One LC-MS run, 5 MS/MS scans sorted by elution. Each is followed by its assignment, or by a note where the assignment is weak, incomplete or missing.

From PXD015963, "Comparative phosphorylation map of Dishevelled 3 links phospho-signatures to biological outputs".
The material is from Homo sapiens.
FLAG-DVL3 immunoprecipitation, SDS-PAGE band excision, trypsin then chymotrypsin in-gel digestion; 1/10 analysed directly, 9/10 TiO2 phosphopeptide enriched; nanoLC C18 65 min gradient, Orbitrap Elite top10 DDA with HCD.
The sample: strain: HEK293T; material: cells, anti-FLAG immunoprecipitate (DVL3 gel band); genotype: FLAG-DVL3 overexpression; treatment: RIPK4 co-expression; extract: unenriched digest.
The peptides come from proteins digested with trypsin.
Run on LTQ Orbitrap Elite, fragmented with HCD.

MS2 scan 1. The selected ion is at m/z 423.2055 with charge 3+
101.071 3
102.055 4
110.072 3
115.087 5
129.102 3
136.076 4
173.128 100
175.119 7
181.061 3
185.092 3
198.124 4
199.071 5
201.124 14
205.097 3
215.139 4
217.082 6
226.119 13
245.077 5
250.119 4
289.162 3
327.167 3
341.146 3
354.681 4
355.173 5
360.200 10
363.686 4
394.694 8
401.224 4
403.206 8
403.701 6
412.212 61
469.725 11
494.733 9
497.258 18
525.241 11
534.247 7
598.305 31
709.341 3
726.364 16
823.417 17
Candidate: not identified

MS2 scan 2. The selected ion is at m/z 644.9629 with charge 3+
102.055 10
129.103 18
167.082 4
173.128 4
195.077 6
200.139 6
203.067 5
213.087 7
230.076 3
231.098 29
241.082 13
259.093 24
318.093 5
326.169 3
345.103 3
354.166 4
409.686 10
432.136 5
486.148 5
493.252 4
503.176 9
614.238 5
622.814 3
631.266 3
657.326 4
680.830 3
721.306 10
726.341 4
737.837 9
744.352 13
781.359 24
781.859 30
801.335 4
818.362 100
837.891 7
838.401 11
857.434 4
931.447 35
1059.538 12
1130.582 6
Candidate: EEISDDNAKLPC[+125.0477]FNGR
Est. probability: 0.90
Runners-up: none
Protein match: Segment polarity protein dishevelled homolog DVL-3 (DVL3, Q92997)
Fragment ions: a1 at 102.055, int. AK at 200.139, int. SD at 203.067, int. DN at 230.076, a2 at 231.098, b2-H2O at 241.082, b2 at 259.093, int. SDD at 318.093, int. DDN at 345.103, b3-H2O at 354.166, y6++ at 409.686, int. SDDN at 432.136, y4 at 493.252, y10++ at 622.814, y5 at 721.306, y12++ at 737.837, y13++ at 781.359, y13++ isotope at 781.859, y6-NH3 at 801.335, y6 at 818.362, y14++ at 837.891, y7 at 931.447, y8 at 1059.538, y9 at 1130.582

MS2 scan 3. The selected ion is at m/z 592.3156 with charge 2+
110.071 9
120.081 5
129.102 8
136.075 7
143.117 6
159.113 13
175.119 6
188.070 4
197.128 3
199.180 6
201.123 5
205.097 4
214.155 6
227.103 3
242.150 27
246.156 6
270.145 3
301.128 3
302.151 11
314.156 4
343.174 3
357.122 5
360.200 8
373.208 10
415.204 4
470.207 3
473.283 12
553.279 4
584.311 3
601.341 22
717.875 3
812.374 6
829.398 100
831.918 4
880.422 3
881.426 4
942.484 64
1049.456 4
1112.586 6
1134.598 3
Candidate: AGIIC[+125.0477]QLNAR
Est. probability: 0.90
Runners-up: none
Protein match: DNA replication licensing factor MCM4 (MCM4, P33991)
Fragment ions: y1 at 175.119, a3 at 214.155, b3 at 242.150, y2 at 246.156, y3-NH3 at 343.174, int. C[+125.0477]Q at 357.122, y3 at 360.200, y6++ at 415.204, int. IC[+125.0477]Q at 470.207, y4 at 473.283, y5-NH3 at 584.311, y5 at 601.341, y6-NH3 at 812.374, y6 at 829.398, y7 at 942.484, y9 at 1112.586

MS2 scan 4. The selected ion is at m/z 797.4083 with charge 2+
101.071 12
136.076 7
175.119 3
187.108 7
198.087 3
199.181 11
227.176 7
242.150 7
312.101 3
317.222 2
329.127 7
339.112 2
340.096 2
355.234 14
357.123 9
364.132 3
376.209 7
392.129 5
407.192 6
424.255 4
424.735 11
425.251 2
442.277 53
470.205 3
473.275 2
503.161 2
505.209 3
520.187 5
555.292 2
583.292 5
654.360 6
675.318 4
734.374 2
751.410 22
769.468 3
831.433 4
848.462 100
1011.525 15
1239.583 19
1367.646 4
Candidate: LLQC[+125.0477]YPPPDPAVR
Est. probability: 0.90
Runners-up: none
Protein match: AP-2 complex subunit alpha-2 (AP2A2, O94973)
Fragment ions: imm(Q) at 101.071, imm(Y) at 136.076, y1 at 175.119, a2 at 199.181, b2 at 227.176, int. LQ at 242.150, int. QC[+125.0477]-CO at 329.127, b3 at 355.234, int. QC[+125.0477] at 357.123, int. C[+125.0477]Y-CO at 364.132, y7++ at 376.209, int. C[+125.0477]Y at 392.129, int. PPPD at 407.192, y8++ at 424.735, y4-NH3 at 425.251, y4 at 442.277, int. LQC[+125.0477] at 470.205, int. QC[+125.0477]Y at 520.187, a4 at 555.292, b4 at 583.292, y6 at 654.360, y11-H2O++ at 675.318, y7 at 751.410, y8-NH3 at 831.433, y8 at 848.462, y9 at 1011.525, y10 at 1239.583, y11 at 1367.646

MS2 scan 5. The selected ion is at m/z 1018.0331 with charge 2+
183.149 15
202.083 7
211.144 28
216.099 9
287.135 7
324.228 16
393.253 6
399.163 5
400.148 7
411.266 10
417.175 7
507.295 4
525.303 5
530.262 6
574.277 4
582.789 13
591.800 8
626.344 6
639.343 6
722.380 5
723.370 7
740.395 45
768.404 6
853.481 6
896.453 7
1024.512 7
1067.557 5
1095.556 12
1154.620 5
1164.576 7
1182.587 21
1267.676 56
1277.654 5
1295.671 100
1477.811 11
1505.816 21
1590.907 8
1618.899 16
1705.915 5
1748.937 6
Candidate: unknown